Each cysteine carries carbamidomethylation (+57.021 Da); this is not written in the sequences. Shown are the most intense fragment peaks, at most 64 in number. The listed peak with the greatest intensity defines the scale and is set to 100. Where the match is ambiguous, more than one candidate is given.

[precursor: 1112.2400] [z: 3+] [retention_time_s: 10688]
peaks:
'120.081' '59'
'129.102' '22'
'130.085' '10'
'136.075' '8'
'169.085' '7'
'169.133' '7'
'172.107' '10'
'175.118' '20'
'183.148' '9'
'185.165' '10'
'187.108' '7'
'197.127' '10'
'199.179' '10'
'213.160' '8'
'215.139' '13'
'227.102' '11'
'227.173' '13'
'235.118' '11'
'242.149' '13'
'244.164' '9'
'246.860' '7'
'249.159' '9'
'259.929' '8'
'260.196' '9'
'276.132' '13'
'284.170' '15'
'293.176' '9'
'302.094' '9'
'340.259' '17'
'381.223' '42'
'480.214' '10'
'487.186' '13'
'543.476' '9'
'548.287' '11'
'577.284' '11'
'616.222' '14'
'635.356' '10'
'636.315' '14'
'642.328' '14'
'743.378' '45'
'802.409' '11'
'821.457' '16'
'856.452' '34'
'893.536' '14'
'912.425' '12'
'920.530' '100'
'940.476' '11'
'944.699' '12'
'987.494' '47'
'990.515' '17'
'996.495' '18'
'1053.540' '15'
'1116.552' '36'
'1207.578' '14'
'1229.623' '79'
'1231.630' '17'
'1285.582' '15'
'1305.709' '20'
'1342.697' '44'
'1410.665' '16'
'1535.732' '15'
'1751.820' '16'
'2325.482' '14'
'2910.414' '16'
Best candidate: GPRPVQSVVPEMEESGAQLLLEMLTFNPHK picked at isotope +1 (0.90)
Formula: C147H237N39O45S2 | Calculated mass: 3332.6897 Da | Explained intensity: 65% | Bonds covered: 13 of 29 | Source protein: Cyclin-dependent kinase 4 (CDK4, P11802) | Location: 253-282 | Taxon: Homo sapiens | Order not fixed by the main ion series: G1-Q6, S7-V8, P10-E14, S15-L19, F26-N27, H29-K30
Ion assignments: b9 (920.530) | y10 (1229.623) | Imm-F (120.081) | y8 (987.494) | y6 (743.378) | y11 (1342.697) | y3 (381.223) | y9 (1116.552) | y7 (856.452) | y1-H2O (129.102) | b19²⁺ (996.495) | int LLL (340.259) | b8 (821.457) | y2 (284.170) | b14 (1535.732) | y21²⁺ (1207.578) | int PEMEE (616.222) | y5 (642.328) | int LT (215.139) | int QL (242.149) | int LL (227.173) | int PH (235.118) | int PE (227.102) | int LL-CO (199.179) | y1-NH3 (130.085) | int PV (197.127) | b6 (635.356) | b3-H2O (293.176) | int PV-CO (169.133) | int SV (187.108)

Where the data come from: Derived from Homo sapiens. Digest: trypsin. The fragments were produced by HCD.